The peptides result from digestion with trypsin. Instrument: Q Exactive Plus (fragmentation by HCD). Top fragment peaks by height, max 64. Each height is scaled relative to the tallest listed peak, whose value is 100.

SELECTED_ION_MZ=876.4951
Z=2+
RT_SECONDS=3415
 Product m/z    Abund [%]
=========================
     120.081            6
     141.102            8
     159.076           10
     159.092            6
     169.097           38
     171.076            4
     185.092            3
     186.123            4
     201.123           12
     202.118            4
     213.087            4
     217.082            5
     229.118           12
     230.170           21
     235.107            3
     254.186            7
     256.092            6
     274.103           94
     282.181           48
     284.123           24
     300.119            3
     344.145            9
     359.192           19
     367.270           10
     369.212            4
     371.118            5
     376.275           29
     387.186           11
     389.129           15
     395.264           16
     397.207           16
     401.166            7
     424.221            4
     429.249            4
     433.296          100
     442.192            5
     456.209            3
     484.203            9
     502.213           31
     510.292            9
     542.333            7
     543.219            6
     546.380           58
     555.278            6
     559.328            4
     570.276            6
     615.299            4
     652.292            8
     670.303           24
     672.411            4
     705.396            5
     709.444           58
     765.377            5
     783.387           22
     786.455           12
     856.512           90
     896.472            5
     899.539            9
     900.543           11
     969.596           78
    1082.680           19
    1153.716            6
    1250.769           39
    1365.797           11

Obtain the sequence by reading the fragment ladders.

The precursor, m/z 876.4951 with charge state 2+, has neutral mass 1750.976 Da.

y ions, from the C-terminus, starting at water plus a proton (19.018):
y1 376.275: +357.257 = K(+229.16)
y2 433.296: +57.021 = G
y3 546.380: +113.084 = L/I
y4 709.444: +163.064 = Y
y5 856.512: +147.068 = F
y6 969.596: +113.084 = L/I
y7 1082.680: +113.084 = L/I
y8 1153.716: +71.036 = A
y9 1250.769: +97.053 = P
y10 1365.797: +115.028 = D
Last y ion to whole peptide (MH+): 386.19 = an unread stretch

b ladder, read from the N-terminal end, beginning with a proton (1.007):
b2 159.076: +158.069 = a gap that fits A + S, or G + T (order open)
b3 274.103: +115.027 = D
b4 387.186: +113.083 = L/I
b5 502.213: +115.027 = D
b7 670.303: +168.090 = a gap that fits A + P (order open)
b8 783.387: +113.084 = L/I
b9 896.472: +113.085 = L/I

Partial sequence: [158.069]DLDPALLFYLGK(+229.16). I and L are not distinguished.

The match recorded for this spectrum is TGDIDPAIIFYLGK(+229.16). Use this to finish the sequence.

158.069 = TG (calculated 158.069)
Whole peptide: calculated 1750.971 Da, measured 1750.976.

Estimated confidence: confident, 99%
Labelled peaks: [(120.081, "Imm-F"), (141.102, "internal PA-CO"), (159.076, "b2"), (169.097, "internal PA"), (185.092, "internal DP-CO"), (201.123, "internal DI-CO"), (213.087, "internal DP"), (229.118, "internal DI"), (230.170, "whole tag"), (256.092, "b3-H2O"), (274.103, "b3"), (282.181, "internal PAI"), (284.123, "internal DPA"), (344.145, "internal DID"), (359.192, "a4"), (376.275, "y1"), (387.186, "b4"), (395.264, "internal PAII"), (397.207, "internal IDPA"), (401.166, "internal GDID"), (424.221, "internal IFY"), (433.296, "y2"), (484.203, "b5-H2O"), (502.213, "b5"), (542.333, "internal PAIIF"), (546.380, "y3"), (652.292, "b7-H2O"), (670.303, "b7"), (705.396, "internal PAIIFY"), (709.444, "y4"), (765.377, "b8-H2O"), (783.387, "b8"), (856.512, "y5"), (896.472, "b9"), (969.596, "y6"), (1082.680, "y7"), (1153.716, "y8"), (1250.769, "y9"), (1365.797, "y10")]